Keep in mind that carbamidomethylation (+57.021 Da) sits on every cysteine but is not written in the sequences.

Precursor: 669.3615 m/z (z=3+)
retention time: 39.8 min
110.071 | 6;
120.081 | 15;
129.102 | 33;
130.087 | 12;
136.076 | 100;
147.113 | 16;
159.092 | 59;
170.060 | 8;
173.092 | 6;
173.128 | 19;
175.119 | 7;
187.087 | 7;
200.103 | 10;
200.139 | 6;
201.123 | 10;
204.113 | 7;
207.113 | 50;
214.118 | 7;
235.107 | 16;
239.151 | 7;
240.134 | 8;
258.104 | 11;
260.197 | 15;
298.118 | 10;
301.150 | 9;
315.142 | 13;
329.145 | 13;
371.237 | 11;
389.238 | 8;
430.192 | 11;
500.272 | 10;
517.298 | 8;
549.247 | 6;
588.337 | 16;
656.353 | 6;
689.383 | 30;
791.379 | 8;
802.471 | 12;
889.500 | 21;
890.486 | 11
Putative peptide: YAWQKNVNLSLTAQELK (confidence 99%)
Molecular formula: C91H144N24O27; Calculated monoisotopic mass: 2005.0633 Da; Share of listed intensity explained: 81%; Cleavages seen: 11 of 16; Observed mass: 2005.063 Da
Annotation: y1-H2O (129.102); y1-NH3 (130.087); imm. Y (136.076); y1 (147.113); imm. W (159.092); internal TA (173.092); internal LS-CO (173.128); internal AQ (200.103); internal LS (201.123); a2 (207.113); internal NV (214.118); b2 (235.107); y2 (260.197); internal TAQ (301.150); internal WQ (315.142); internal AQE (329.145); y3 (389.238); internal TAQE (430.192); y4-NH3 (500.272); y4 (517.298); b4 (549.247); y5 (588.337); y6 (689.383); b6 (791.379); y7 (802.471); y8 (889.500)

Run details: Precursors were fragmented using HCD. The sample consists of synthetic peptides.